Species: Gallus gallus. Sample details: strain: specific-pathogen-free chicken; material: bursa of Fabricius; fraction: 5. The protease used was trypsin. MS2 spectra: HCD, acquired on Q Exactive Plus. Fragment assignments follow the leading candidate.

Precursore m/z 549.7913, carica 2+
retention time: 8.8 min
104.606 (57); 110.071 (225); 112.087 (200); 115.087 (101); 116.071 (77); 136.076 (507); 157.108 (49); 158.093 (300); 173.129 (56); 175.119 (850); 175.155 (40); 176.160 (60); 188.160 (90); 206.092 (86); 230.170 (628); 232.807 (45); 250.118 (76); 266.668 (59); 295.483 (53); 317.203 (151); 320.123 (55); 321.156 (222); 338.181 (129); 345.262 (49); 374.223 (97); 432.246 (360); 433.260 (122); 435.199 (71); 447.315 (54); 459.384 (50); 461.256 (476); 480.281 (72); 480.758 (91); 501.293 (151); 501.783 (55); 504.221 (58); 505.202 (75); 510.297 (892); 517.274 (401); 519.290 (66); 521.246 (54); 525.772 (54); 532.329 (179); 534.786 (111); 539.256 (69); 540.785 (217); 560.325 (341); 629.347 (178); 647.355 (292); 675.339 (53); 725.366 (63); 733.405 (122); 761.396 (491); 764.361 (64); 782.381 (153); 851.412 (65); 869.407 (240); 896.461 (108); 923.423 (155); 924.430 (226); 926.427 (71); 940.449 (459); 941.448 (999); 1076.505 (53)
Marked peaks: y1 at 175.12 | y2 at 338.18 | y4 at 539.26 | y6 at 725.37 | y7 at 782.38 | b1 at 317.20 | b2 at 374.22 | b3 at 461.26 | b4 at 560.33 | b5 at 647.36 | b6 at 761.40 | y1-H2O at 157.11 | y1-NH3 at 158.09 | y2-NH3 at 321.16 | y3-NH3 at 435.20 | y4-H2O at 521.25 | y7-H2O at 764.36 | b5-H2O at 629.35 | a3 at 433.26 | a4 at 532.33 | a6 at 733.41 | p-H2O^2 at 540.79 | R-NH3 immonium at 112.09 | Y immonium at 136.08 | intact tag at 230.17
Likeliest peptide: (+229.16)-SGSVSNYR
Estimated probability: 99%
Modifications: a TMT 6/10/11-plex tag on the N-terminus; Formula: C43[13C]4H76N13[15N]O16; Theoretical neutral mass: 1097.5668 Da; Precursor mass error: +1.1 ppm; Share of listed intensity explained: 50%; Bonds covered: 7 of 7; Organism: Gallus gallus; Residues whose order the peaks leave open: none